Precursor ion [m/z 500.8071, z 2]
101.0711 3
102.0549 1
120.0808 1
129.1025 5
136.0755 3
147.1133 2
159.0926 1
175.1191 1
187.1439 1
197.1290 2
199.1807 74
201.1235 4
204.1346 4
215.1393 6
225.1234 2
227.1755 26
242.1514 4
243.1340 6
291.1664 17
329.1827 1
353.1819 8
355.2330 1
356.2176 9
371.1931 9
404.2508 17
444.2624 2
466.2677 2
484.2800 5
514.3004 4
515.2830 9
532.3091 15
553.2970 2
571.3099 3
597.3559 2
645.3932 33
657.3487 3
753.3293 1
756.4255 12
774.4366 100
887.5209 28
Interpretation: LLEIQLSGK
Match confidence: near certain, 99%
Mods: none
Formula: C45H81N11O14
Calculated monoisotopic mass: 999.5964 Da
Intensity explained: 95%
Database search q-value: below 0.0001
Source protein: Methionyl-tRNA formyltransferase (fmt, F0REI1)
Location: 286-294
Taxon: Cellulophaga lytica
Residues the ladder does not order: none
Fragment annotation:
mz,ion
774.44,y7
199.18,a2
645.39,y6
887.52,y8
227.18,b2
291.17,y3
404.25,y4
532.31,y5
756.43,y7-H2O
371.19,int. EIQ
515.28,y5-NH3
356.22,b3
353.18,int. EIQ-H2O
243.13,int. LE
215.14,int. LE-CO
129.10,y1-H2O
484.28,int. LEIQ
242.15,int. IQ
204.13,y2
514.30,y5-H2O
201.12,int. LS
101.07,Imm-Q
444.26,y8^2+
147.11,y1
225.12,int. LE-H2O
597.36,b5
329.18,int. QLS
102.05,Imm-E
355.23,int. IQL

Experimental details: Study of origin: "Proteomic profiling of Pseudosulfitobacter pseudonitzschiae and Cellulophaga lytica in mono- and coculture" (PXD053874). Species listed for the study: Cellulophaga lytica and Pseudosulfitobacter pseudonitzschiae. Sample conditions: material: cells from agar colonies; medium: RMAR agar (1.2% agar). enzyme=trypsin. Run on Orbitrap Exploris 480, fragmented with HCD.